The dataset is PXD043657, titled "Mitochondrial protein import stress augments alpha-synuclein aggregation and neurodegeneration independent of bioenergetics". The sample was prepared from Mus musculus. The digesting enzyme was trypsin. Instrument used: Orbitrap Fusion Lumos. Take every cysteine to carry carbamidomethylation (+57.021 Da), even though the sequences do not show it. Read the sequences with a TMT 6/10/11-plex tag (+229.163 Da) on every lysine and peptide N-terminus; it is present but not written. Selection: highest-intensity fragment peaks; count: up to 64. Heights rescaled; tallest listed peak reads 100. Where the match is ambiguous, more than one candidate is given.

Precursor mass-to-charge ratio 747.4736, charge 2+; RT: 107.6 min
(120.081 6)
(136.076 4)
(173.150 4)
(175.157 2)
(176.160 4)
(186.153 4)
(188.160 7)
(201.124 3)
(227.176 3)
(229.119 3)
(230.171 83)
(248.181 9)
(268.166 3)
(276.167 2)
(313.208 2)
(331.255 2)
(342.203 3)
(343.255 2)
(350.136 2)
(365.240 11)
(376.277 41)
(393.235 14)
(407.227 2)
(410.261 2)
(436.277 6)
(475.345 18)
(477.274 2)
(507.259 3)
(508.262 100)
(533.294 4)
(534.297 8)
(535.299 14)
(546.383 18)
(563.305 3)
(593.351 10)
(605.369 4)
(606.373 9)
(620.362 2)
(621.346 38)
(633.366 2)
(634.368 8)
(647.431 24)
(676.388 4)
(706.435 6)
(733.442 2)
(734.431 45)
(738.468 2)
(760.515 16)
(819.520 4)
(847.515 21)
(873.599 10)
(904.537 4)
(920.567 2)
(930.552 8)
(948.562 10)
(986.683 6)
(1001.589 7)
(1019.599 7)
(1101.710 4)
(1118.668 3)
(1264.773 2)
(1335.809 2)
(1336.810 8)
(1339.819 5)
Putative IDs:
1. YDILLTAVK: 99%
PTMs: only the fixed ones
Error: +3.7 ppm
Explained intensity: 79%
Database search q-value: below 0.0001
Residues whose order the peaks leave open: none
Fragment annotation: Imm-Y (136.076), internal DI-CO (201.124), internal IL (227.176), internal DI (229.119), intact tag (230.171), internal DIL (342.203), a1 (365.240), y1 (376.277), b1 (393.235), y2 (475.345), b2 (508.262), y3 (546.383), a3 (593.351), b3 (621.346), y4 (647.431), a4 (706.435), b4 (734.431), p-H2O++ (738.468), y5 (760.515), a5 (819.520), b5 (847.515), y6 (873.599), a6 (920.567), b6-H2O (930.552), b6 (948.562), y7 (986.683), b7-H2O (1001.589), b7 (1019.599), y8 (1101.710), b8 (1118.668)